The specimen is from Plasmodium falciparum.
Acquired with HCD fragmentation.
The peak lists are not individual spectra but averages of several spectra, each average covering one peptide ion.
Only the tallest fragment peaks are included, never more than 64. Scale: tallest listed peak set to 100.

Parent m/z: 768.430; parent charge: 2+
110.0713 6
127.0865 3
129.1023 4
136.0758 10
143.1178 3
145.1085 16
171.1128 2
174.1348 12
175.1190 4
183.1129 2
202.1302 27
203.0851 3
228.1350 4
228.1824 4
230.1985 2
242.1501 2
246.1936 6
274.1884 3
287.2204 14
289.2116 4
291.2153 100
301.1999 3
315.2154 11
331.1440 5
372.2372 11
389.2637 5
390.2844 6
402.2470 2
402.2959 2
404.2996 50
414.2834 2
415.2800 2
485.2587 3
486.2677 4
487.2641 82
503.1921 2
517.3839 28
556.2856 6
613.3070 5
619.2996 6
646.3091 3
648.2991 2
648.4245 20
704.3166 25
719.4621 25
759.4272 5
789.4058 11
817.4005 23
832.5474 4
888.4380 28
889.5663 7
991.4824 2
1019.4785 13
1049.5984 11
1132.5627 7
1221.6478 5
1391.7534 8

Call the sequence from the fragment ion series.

The precursor at m/z 768.430, charge 2+, has a neutral mass of 1534.845 Da.

From a start of water plus a proton (19.018), the y ions read from the C-terminal end:
y1 291.2153: +272.1975 = K(+144.10)
y2 404.2996: +113.0843 = L/I
y3 517.3839: +113.0843 = L/I
y4 648.4245: +131.0406 = M
y5 719.4621: +71.0376 = A
y6 832.5474: +113.0853 = L/I
y7 889.5663: +57.0189 = G
y? 1049.5984: +160.0321 = a mass that would fit C + G
y? 1221.6478: +172.0494 = a mass that would fit D + G
Beyond the last y ion, up to the whole peptide (MH+): 314.20 = a mass that would fit A + V, or G + L/I, after taking off the terminal +144.10

b series (read from the N-terminus; start 1.007, a proton):
b1 202.1302: +201.1229 = G with the terminal +144.10
b2 315.2154: +113.0852 = L/I
b3 372.2372: +57.0218 = G
b4 487.2641: +115.0269 = D
b6 704.3166: +217.0525 = a mass that would fit C + N
b7 817.4005: +113.0839 = L/I
b8 888.4380: +71.0375 = A
b9 1019.4785: +131.0405 = M
b10 1132.5627: +113.0842 = L/I
Last b ion to MH+ minus water: 385.28 = a mass that would fit K(+144.10) + L/I

So far the sequence reads [+144.1021]-GLGD(160.0321 Da)GLAMLLK[+144.1021], with masses in place of the unread parts. Leu and Ile weigh the same, so both are written L.

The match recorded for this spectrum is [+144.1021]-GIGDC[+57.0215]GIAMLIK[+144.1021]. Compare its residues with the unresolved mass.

- C[+57.0215]: calculated 160.031, observed 160.0321
Calculated mass 1534.845 Da; observed 1534.845 Da.

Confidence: secure
Assignments:
291.2153	y1
404.2996	y2
517.3839	y3
648.4245	y4
719.4621	y5
832.5474	y6
889.5663	y7
1049.5984	y8
1221.6478	y10
202.1302	b1
315.2154	b2
372.2372	b3
487.2641	b4
704.3166	b6
817.4005	b7
888.4380	b8
1019.4785	b9
1132.5627	b10
274.1884	y1-NH3
174.1348	a1
287.2204	a2
789.4058	a7
991.4824	a9
759.4272	precursor-H2O++
143.1178	internal IG-CO
171.1128	internal IG
203.0851	internal AM
242.1501	internal GIA
331.1440	internal C[+57.0215]GI
145.1085	intact tag